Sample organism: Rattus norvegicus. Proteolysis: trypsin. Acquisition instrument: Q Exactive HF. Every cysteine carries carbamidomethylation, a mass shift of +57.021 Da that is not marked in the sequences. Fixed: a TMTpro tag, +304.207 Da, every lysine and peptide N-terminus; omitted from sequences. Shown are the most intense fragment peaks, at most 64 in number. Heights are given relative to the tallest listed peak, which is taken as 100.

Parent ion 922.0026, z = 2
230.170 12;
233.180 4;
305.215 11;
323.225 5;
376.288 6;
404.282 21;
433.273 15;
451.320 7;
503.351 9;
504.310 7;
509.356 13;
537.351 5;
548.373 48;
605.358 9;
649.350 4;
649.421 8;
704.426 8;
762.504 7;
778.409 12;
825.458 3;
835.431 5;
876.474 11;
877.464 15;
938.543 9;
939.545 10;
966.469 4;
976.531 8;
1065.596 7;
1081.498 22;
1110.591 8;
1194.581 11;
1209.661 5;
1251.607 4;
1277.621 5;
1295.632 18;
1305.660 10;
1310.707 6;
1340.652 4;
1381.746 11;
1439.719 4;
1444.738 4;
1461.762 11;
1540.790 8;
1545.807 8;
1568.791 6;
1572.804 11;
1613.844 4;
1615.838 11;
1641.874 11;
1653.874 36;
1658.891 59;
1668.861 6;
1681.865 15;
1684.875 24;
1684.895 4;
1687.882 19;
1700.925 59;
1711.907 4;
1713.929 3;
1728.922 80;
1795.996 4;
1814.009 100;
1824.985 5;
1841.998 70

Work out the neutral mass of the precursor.
Result 1841.991 Da; calc: (m/z − 1.00728) × 2.

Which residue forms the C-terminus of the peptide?
That is lysine (K).

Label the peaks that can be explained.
[(451.32, "y1 +K"), (548.37, "y2 +P"), (649.42, "y3 +T"), (762.50, "y4 +L"), (1065.60, "y7 +GMD"), (1340.65, "y9 +CD"), (1439.72, "y10 +V"), (404.28, "b1 +V"), (503.35, "b2 +V"), (778.41, "b4 +CD"), (835.43, "b5 +G"), (966.47, "b6 +M"), (1081.50, "b7 +D"), (1194.58, "b8 +L"), (1295.63, "b9 +T"), (1277.62, "b9-H2O"), (376.29, "a1"), (305.22, "tag ion")]

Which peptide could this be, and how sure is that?
1. VVCDGMDLTPK (99%)

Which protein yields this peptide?
Diacylglycerol kinase zeta (Dgkz, O08560), residues 507 to 517.